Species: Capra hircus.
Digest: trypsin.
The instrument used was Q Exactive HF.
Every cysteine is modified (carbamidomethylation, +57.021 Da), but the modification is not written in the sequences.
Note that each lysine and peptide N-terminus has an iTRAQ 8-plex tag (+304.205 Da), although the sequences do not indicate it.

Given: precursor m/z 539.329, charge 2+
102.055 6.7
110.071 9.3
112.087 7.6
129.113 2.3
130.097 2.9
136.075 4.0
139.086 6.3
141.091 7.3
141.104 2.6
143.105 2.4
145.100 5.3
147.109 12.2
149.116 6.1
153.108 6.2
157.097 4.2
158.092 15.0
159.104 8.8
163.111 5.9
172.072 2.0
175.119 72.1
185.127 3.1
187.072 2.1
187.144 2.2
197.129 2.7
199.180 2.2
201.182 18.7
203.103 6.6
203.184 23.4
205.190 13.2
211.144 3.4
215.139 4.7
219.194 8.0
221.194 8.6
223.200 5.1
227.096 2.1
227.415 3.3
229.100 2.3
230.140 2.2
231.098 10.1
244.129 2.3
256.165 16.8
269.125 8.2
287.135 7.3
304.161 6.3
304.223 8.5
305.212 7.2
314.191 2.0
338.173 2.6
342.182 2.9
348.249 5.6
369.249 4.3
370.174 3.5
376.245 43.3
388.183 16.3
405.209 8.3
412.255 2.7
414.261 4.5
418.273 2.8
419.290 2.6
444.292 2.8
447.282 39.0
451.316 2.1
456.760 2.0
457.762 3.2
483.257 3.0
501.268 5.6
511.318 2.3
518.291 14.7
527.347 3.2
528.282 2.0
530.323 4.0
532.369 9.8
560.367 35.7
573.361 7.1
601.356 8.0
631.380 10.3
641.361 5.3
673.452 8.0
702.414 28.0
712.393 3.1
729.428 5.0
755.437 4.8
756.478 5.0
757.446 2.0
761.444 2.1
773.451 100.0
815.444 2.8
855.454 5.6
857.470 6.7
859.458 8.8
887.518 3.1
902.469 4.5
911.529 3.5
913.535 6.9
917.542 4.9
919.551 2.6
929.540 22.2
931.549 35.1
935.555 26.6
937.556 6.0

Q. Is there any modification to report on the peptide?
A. Nope.

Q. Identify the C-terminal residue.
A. R = arginine.

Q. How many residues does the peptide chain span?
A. 7 residues long.

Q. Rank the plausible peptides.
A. AALLTER (confidence 99%)

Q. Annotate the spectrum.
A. 175.119 = y1, 376.245 = b1, 447.282 = b2, 560.367 = b3, 702.414 = y6, 388.183 = y3-17, 158.092 = y1-17, 518.291 = y4, 631.380 = y5, 532.369 = a3, 405.209 = y3, 673.452 = b4, 112.087 = R-17 immonium, 287.135 = y2-17, 305.212 = intact tag, 102.055 = E immonium, 304.161 = y2, 501.268 = y4-17, 348.249 = a1, 756.478 = b5-18, 530.323 = precursor-18^2, 419.290 = a2, 129.113 = R immonium

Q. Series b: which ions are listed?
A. b1, b2, b3 and b4.

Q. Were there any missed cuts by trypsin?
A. It has none.